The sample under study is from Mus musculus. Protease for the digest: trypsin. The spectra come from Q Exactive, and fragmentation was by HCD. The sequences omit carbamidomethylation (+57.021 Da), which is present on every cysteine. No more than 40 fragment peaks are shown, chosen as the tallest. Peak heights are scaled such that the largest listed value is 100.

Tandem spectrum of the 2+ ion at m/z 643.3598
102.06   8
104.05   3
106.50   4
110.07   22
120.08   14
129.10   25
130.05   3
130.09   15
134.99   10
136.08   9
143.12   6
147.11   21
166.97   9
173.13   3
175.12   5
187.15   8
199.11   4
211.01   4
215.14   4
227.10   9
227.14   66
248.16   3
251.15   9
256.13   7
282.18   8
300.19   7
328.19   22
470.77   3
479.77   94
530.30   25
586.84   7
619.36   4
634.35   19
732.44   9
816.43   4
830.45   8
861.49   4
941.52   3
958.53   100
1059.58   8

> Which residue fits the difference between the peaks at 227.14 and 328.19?
The match is threonine (T): gap 101.05, residue mass 101.05.

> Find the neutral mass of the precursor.
The value is 1284.705 Da, the product of (m/z − 1.00728) and 2.

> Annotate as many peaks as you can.
- 147.11: y1
- 248.16: y2
- 619.36: y5
- 732.44: y6
- 861.49: y7
- 958.53: y8
- 479.77: y8²⁺
- 1059.58: y9
- 530.30: y9²⁺
- 586.84: y10²⁺
- 227.14: b2
- 328.19: b3
- 129.10: y1-H2O
- 130.09: y1-NH3
- 941.52: y8-NH3
- 470.77: y8-H2O²⁺
- 300.19: a3
- 634.35: precursor-H2O²⁺
- 187.15: LT-CO internal
- 199.11: TP internal
- 215.14: LT internal
- 227.10: PE internal
- 102.06: immonium E

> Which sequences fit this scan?
1. [+42.0106]-ALTPELSRQTK (firm)

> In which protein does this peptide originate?
Sulfotransferase 1C2 (Sult1c2, Q9D939), residues 2 to 12.

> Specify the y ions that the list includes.
y1, y2, y5, y6, y7, y8, y9 and y10.